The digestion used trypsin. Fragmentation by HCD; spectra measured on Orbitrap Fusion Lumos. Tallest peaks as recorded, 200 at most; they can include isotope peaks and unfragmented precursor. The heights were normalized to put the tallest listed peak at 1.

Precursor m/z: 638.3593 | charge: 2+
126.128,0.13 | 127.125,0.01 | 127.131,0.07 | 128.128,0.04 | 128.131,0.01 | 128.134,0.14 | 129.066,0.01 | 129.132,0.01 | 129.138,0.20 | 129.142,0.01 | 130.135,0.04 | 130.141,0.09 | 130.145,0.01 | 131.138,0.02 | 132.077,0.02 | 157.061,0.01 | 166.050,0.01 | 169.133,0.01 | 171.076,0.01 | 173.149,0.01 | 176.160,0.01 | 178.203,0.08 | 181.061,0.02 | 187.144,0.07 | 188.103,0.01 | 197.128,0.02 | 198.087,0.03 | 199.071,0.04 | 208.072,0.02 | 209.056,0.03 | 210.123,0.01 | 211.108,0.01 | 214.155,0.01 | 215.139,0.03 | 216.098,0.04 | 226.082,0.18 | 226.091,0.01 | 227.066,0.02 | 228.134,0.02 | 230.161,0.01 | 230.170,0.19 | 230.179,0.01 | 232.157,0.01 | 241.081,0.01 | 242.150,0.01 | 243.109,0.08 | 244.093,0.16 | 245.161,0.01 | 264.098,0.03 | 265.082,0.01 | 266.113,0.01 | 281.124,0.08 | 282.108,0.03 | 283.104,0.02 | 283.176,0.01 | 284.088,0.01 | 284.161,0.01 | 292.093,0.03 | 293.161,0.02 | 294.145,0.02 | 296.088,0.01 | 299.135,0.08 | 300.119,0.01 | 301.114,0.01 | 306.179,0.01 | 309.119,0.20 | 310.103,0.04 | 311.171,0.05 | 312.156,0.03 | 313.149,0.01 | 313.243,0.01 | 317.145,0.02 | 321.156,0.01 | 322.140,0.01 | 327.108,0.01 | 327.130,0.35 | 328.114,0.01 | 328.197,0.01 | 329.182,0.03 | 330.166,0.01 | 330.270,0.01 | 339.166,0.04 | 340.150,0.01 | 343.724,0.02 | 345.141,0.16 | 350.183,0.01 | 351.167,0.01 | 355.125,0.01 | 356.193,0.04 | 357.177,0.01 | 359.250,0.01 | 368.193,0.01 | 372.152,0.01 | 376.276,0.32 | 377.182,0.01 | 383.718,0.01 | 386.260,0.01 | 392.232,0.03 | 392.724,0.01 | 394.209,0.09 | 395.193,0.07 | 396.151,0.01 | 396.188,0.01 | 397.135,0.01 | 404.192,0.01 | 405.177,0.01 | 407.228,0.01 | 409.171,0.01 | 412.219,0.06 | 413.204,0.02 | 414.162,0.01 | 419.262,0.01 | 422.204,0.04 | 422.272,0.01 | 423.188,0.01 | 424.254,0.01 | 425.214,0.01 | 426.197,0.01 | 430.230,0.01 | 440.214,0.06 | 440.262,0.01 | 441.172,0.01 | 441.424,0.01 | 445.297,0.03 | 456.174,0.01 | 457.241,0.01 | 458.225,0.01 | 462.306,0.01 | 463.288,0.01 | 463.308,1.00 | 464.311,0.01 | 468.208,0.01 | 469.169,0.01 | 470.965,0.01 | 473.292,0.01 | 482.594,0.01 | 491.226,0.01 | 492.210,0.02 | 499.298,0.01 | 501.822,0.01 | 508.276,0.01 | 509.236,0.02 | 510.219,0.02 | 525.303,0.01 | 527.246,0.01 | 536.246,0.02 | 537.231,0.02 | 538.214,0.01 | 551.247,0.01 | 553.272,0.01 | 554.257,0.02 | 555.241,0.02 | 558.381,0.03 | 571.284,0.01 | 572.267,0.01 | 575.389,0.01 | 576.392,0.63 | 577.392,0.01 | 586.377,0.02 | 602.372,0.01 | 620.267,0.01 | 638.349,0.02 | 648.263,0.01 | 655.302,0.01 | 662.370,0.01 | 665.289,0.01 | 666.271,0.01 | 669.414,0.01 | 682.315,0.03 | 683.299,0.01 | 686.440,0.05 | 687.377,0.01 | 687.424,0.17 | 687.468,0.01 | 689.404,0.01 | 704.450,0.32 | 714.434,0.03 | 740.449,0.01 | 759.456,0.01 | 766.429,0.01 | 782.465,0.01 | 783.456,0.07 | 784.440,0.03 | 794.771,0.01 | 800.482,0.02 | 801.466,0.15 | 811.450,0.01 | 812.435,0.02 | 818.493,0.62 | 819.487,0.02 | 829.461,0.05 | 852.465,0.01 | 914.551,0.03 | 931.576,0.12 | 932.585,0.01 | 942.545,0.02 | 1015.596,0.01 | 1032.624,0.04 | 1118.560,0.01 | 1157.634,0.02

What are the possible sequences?
1. ENTLNQLSK[+229.1629] (99%)

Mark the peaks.
126.128 tag reporter, 127.125 tag reporter, 127.131 tag reporter, 128.128 tag reporter, 128.131 tag reporter, 128.134 tag reporter, 129.132 tag reporter, 129.138 tag reporter, 129.142 tag reporter, 130.135 tag reporter, 130.141 tag reporter, 130.145 tag reporter, 131.138 tag reporter, 187.144 internal-TL-CO, 197.128 internal-TL-H2O, 214.155 internal-QL-CO, 215.139 internal-TL, 216.098 a2, 226.082 b2-H2O, 227.066 b2-NH3, 228.134 internal-LN, 230.170 whole tag, 242.150 internal-QL, 243.109 internal-NQ, 244.093 b2, 311.171 internal-NTL-H2O, 317.145 a3, 327.130 b3-H2O, 328.114 b3-NH3, 329.182 internal-NTL, 343.724 y4-H2O++, 345.141 b3, 356.193 internal-LNQ, 359.250 y1-NH3, 376.276 y1, 430.230 a4, 440.214 b4-H2O, 445.297 y2-H2O, 457.241 internal-TLNQ, 458.225 b4, 463.308 y2, 464.311 y2 iso1, 554.257 b5-H2O, 555.241 b5-NH3, 558.381 y3-H2O, 572.267 b5, 576.392 y3, 577.392 y3 iso1, 682.315 b6-H2O, 683.299 b6-NH3, 686.440 y4-H2O, 687.424 y4-NH3, 704.450 y4, 800.482 y5-H2O, 801.466 y5-NH3, 818.493 y5, 914.551 y6-NH3, 931.576 y6, 932.585 y6 iso1, 1015.596 y7-NH3, 1032.624 y7

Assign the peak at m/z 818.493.
m/z 818.493 corresponds to y5, i.e. the last 5 residues (NQLSK), charge 1+.

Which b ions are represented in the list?
b2, b3, b4 and b5.

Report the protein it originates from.
Ras GTPase-activating-like protein IQGAP2 (Iqgap2, Q3UQ44), residues 1267 to 1275.

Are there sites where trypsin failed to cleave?
Zero missed sites.